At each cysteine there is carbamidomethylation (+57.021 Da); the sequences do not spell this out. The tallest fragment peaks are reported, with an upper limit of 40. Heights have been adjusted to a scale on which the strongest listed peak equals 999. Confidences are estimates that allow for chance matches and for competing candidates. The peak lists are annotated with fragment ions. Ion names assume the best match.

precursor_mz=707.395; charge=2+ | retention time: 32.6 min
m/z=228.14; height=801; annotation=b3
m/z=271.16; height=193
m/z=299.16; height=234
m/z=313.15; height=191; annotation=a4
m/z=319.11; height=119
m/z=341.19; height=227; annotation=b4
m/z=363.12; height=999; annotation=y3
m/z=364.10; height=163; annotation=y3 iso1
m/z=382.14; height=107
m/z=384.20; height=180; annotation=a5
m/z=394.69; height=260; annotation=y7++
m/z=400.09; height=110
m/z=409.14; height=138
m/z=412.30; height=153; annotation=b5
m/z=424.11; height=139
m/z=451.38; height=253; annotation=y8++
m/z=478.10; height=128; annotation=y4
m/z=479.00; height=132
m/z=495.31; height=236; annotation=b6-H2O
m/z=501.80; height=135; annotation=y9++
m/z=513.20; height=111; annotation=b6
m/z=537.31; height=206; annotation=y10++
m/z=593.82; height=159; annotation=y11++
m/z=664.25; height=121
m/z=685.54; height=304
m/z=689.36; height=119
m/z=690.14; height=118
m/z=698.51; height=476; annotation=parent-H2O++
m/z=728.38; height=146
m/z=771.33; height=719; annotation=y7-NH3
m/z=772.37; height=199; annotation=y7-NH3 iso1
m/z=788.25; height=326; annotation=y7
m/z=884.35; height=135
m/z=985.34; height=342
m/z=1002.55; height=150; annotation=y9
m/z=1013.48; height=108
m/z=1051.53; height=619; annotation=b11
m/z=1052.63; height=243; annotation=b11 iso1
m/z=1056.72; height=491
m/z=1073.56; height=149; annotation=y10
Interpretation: GGLIATLPGRDTSR
Conf.: 99%
Lower-ranked matches: n/a
Modified residues: none | Elemental formula: C59H104N20O20 | Intensity explained: 70% | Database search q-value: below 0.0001 | Taxon: Bacillus subtilis | Measured neutral mass: 1412.775 Da | Order not shown by the fragments: G1-L3, P8-R10, T12-R14

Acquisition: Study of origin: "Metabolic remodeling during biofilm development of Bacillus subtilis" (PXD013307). Organism: Bacillus subtilis subsp. subtilis NCIB 3610 = ATCC 6051 = DSM 10. Conditions of this sample: strain: NCIB 3610; material: pellicle biofilm cells; time: 32 h. The peptides result from digestion with trypsin. Ion dissociation was performed by HCD. Fragment tolerance: 0.5 m/z.